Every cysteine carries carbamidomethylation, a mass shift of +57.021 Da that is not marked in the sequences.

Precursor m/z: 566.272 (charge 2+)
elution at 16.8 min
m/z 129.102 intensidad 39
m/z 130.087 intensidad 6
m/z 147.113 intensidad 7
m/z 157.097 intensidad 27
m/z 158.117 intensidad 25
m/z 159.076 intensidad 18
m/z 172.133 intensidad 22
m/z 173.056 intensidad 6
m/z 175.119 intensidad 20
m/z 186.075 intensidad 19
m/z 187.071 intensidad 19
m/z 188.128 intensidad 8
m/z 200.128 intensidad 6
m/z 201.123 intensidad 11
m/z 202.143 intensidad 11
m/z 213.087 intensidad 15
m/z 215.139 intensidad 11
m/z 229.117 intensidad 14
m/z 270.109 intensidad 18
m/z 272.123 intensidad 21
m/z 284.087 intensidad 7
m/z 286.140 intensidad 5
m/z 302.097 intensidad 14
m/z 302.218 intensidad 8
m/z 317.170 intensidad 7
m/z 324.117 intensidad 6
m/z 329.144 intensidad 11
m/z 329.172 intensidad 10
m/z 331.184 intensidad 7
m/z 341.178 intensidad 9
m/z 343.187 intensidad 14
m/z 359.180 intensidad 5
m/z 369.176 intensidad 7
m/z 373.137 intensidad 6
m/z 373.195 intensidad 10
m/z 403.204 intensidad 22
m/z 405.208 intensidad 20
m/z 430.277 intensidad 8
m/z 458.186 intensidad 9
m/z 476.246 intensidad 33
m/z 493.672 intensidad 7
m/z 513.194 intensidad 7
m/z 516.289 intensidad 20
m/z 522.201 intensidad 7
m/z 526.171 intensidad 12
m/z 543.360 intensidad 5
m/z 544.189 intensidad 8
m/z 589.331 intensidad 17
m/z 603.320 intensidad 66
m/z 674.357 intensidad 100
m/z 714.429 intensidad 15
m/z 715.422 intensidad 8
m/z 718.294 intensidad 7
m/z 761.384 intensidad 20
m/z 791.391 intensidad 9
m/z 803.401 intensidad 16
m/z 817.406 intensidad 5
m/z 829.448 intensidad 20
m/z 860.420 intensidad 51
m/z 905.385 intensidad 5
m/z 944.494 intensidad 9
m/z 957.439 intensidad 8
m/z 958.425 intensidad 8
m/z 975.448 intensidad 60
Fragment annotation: 175.119 [y1 +R] | 403.204 [y3 +NN] | 516.289 [y4 +I] | 603.320 [y5 +S] | 674.357 [y6 +A] | 803.401 [y7 +E] | 860.420 [y8 +G] | 975.448 [y9 +D] | 157.097 [b1 +[Carbamyl]-L] | 272.123 [b2 +D] | 329.144 [b3 +G] | 458.186 [b4 +E] | 329.172 [y6-NH3^2] | 958.425 [y9-NH3] | 129.102 [a1] | 159.076 [internal AS] | 173.056 [internal DG] | 187.071 [internal GE] | 201.123 [internal SI] | 284.087 [internal DGE-H2O] | 302.097 [internal DGE] | 373.137 [internal DGEA]
Assignment: [Carbamyl]-LDGEASINNR
Conf.: confident
Runners-up: none in contention
Mods: carbamylation on the N-terminus | Calculated mass: 1130.5316 Da | Protein match: Activator of 90 kDa heat shock protein ATPase homolog 1 (AHSA1, O95433)

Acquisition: Organism(s): Homo sapiens. Conditions of this sample: run type: fraction series; strain: HEK293; material: cells; fraction: 03. The enzyme used for digestion was trypsin. The fragmentation method was HCD.